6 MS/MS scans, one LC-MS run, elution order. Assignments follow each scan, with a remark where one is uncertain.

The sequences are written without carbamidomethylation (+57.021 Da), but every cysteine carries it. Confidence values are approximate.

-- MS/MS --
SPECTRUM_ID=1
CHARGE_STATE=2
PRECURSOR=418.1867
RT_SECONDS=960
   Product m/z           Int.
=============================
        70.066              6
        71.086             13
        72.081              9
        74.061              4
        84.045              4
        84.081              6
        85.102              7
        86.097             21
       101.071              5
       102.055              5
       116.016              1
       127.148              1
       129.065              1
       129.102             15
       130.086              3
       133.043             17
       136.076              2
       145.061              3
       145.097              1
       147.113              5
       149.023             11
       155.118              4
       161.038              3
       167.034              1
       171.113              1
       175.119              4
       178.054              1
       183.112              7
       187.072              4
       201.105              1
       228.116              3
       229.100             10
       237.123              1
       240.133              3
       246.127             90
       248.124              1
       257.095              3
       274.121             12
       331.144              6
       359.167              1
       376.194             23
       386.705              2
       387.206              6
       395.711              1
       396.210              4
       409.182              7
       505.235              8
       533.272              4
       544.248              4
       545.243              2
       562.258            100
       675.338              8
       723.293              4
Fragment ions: 175.119 y1 +R | 376.194 y4 +GSG | 505.235 y5 +E | 562.258 y6 +G | 675.338 y7 +L | 274.121 b2 +CL | 331.144 b3 +G | 359.167 y4-NH3 | 544.248 y6-H2O | 133.043 a1 | 246.127 a2 | 409.182 precursor-H2O++ | 145.061 int GS | 171.113 int LG | 187.072 int GE | 84.045 Imm-E-H2O | 86.097 Imm-L/I | 102.055 Imm-E
Candidate: CLGEGSGR (99%)
Elemental formula: C31H54N12O13S; Calculated monoisotopic mass: 834.3654 Da; Bond coverage: 5 of 7; Neutral mass: 834.359 Da; Cleavage: one end was not made by the enzyme; Stretches of unproven order: G5-G7

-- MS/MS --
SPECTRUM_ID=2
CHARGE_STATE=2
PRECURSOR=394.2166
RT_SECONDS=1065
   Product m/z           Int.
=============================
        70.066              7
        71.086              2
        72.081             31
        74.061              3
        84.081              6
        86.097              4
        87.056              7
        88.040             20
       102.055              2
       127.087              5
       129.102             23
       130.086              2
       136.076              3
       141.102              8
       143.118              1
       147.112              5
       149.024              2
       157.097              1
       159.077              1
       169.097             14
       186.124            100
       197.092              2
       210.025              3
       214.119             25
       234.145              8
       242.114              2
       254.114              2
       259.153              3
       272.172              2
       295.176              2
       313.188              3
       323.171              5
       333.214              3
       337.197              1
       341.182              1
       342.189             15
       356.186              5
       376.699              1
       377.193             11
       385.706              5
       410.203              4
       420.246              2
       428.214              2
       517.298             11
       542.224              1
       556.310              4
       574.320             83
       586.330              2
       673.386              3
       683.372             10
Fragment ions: 147.112 y1 +K | 234.145 y2 +S | 333.214 y3 +V | 420.246 y4 +S | 517.298 y5 +P | 259.153 y5++ | 574.320 y6 +G | 673.386 y7 +V | 337.197 y7++ | 214.119 b2 +NV | 129.102 y1-H2O | 130.086 y1-NH3 | 556.310 y6-H2O | 197.092 b2-NH3 | 254.114 b3-NH3 | 87.056 a1 | 186.124 a2 | 385.706 precursor-NH3++ | 157.097 int VG | 242.114 int GPS | 341.182 int VGPS | 70.066 Imm-P | 72.081 Imm-V | 84.081 Imm-K-NH3
Candidate: NVGPSVSK (99%)
Elemental formula: C33H58N10O12; Calculated monoisotopic mass: 786.4236 Da; Bond coverage: 7 of 7; Neutral mass: 786.419 Da; Cleavage: one end was not made by the enzyme; Stretches of unproven order: none

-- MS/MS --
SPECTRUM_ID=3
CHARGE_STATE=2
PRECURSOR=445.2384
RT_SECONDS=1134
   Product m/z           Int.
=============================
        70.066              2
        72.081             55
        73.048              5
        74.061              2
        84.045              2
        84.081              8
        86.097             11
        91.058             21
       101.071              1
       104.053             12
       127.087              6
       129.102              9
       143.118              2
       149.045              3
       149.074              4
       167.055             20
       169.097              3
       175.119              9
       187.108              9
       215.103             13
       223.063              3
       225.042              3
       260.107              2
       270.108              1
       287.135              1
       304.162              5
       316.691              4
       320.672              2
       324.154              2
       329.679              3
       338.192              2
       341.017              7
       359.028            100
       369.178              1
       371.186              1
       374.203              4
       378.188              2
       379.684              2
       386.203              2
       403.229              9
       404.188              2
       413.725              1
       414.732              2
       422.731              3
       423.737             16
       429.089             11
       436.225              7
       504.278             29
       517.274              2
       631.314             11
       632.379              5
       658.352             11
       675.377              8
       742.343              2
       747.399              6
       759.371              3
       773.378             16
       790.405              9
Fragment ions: 175.119 y1 +R | 304.162 y2 +E | 403.229 y3 +V | 504.278 y4 +T | 675.377 y5 +K(carb) | 338.192 y5++ | 790.405 y6 +D | 215.103 b2 +VD | 386.203 b3 +K(carb) | 287.135 y2-NH3 | 658.352 y5-NH3 | 329.679 y5-NH3++ | 773.378 y6-NH3 | 369.178 b3-NH3 | 187.108 a2 | 72.081 Imm-V | 74.061 Imm-T | 84.045 Imm-E-H2O
Candidate: VDK(carb)TVER (90%)
Elemental formula: C36H64N12O14; Calculated monoisotopic mass: 888.4665 Da; Bond coverage: 6 of 6; Neutral mass: 888.462 Da; Stretches of unproven order: none

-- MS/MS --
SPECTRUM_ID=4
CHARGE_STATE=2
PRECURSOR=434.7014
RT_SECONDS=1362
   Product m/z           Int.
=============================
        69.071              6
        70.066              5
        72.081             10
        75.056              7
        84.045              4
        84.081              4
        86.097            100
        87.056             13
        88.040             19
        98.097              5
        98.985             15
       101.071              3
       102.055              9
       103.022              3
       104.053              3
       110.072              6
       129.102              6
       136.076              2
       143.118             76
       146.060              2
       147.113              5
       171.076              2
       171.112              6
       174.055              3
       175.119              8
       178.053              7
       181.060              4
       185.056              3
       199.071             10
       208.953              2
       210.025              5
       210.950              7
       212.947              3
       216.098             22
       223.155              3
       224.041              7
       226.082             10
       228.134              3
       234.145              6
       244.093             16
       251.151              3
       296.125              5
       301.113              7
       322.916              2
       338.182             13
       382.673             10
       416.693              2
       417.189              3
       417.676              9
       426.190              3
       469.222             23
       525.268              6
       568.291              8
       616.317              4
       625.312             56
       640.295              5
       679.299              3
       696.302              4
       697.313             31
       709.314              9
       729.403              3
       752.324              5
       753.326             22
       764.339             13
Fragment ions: 175.119 y1 +R | 338.182 y2 +Y | 469.222 y3 +M | 568.291 y4 +V | 625.312 y5 +G | 244.093 b2 +NE | 301.113 b3 +G | 226.082 b2-H2O | 87.056 a1 | 216.098 a2 | 426.190 precursor-NH3++ | 72.081 Imm-V | 84.045 Imm-E-H2O | 102.055 Imm-E | 104.053 Imm-M | 136.076 Imm-Y
Candidate: NEGVMYR (95%)
Elemental formula: C36H57N11O12S; Calculated monoisotopic mass: 867.3909 Da; Bond coverage: 5 of 6; Neutral mass: 867.388 Da; Cleavage: one end was not made by the enzyme; Stretches of unproven order: N1-E2

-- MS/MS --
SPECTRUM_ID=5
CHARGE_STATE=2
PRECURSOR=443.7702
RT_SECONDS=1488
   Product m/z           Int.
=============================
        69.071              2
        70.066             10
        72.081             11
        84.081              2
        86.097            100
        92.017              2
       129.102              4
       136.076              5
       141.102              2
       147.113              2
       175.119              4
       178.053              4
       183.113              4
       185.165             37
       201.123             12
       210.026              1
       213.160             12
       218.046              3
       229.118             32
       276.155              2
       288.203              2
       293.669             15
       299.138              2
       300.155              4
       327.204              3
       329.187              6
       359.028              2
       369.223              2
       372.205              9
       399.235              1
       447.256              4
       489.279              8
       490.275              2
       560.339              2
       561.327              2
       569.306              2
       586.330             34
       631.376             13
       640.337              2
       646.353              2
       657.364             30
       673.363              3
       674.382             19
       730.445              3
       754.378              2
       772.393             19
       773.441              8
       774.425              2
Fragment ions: 147.113 y1 +K | 276.155 y2 +E | 447.256 y3 +K(carb) | 560.339 y4 +L | 674.382 y5 +N | 213.160 b2 +IV | 327.204 b3 +N | 129.102 y1-H2O | 185.165 a2 | 399.235 int NLK(carb) | 72.081 Imm-V | 84.081 Imm-K-NH3 | 86.097 Imm-L/I
Candidate: IVNLK(carb)EK (75%)
Neutral mass: 885.526 Da

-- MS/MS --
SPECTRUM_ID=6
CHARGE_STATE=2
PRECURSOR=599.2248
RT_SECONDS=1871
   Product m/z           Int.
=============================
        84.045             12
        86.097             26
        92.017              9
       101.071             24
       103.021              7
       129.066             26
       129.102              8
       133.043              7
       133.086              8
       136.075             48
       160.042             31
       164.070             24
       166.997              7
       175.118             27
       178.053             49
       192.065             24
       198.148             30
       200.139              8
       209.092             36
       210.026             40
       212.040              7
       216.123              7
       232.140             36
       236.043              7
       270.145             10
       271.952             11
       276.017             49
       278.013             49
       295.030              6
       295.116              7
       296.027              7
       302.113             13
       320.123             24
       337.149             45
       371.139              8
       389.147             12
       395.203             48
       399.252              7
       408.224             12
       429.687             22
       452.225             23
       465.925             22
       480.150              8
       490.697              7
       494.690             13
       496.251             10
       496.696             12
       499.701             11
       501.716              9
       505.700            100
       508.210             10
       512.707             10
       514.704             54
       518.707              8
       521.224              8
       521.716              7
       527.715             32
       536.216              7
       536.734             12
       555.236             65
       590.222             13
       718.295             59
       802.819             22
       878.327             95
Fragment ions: 175.118 y1 +R | 232.140 y2 +G | 395.203 y3 +Y | 555.236 y4 +C | 718.295 y5 +Y | 878.327 y6 +C | 192.065 b1 +(fo)-Y | 320.123 b2 +Q | 480.150 b3 +C | 302.113 b2-H2O | 164.070 a1 | 590.222 precursor-H2O++ | 84.045 Imm-Q-NH3 | 101.071 Imm-Q | 133.043 Imm-C(cam) | 136.075 Imm-Y
Candidate: (fo)-YQCYCYGR (90%)
Elemental formula: C51H68N14O16S2; Calculated monoisotopic mass: 1196.4379 Da; Bond coverage: 7 of 7; Neutral mass: 1196.435 Da; Stretches of unproven order: none

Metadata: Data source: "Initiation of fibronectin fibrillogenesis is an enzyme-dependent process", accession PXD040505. Sample from Homo sapiens. The study asks whether fibronectin fibril formation starts with an enzyme-dependent step before force transmission, namely fibronectin oxidation by lysyl oxidase family members. Mass spectrometry was used to detect oxidation of lysine residues on fibronectin. Peptides were produced with trypsin as the protease. These are HCD spectra.